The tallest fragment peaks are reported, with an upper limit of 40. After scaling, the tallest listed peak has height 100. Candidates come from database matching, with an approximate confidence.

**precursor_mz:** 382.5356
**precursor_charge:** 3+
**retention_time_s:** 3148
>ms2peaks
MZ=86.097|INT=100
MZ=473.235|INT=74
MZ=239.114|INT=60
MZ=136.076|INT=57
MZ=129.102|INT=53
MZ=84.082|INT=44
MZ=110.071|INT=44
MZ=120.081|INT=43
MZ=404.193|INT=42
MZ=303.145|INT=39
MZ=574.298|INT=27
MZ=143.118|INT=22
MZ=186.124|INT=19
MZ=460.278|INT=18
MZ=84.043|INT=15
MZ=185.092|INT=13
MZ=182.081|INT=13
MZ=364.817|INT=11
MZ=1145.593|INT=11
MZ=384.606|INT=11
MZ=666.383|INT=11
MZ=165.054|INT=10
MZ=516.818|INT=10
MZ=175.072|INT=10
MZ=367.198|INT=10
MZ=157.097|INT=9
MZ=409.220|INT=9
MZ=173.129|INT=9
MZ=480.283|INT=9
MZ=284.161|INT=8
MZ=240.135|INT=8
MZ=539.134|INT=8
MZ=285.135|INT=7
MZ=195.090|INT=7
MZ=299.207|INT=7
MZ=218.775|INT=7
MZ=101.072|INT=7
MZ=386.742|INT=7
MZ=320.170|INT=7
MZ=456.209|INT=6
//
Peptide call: KQTDVGITHF
Probability correct: 90%
Alternative assignments: nothing close
Error: -2.4 ppm
Matched intensity: 68%
Bond coverage: 4 of 9
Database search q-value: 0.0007
Protein match: Pre-mRNA-processing-splicing factor 8 (PRPF8, Q6P2Q9)
Measured neutral mass: 1144.585 Da
Stretches of unproven order: K1-D4, G6-I7, H9-F10
Labelled peaks: Imm-Q-NH3 at 84.043, Imm-K-NH3 at 84.082, Imm-L/I at 86.097, Imm-Q at 101.072, Imm-H at 110.071, b2-H2O++ at 120.081, int VG-CO at 129.102, int VG at 157.097, int TH at 239.114, b2-NH3 at 240.135, y2-H2O at 285.135, y2 at 303.145, y3 at 404.193, int GITH at 409.220, b4-NH3 at 456.209, b4 at 473.235, y5 at 574.298, precursor at 1145.593

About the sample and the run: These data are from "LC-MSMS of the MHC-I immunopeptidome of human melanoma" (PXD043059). The material is from Homo sapiens. Conditions of this sample: extract: MHC class I immunoprecipitated peptides. Enzyme: none (no digestion step). Which instrument? orbitrap.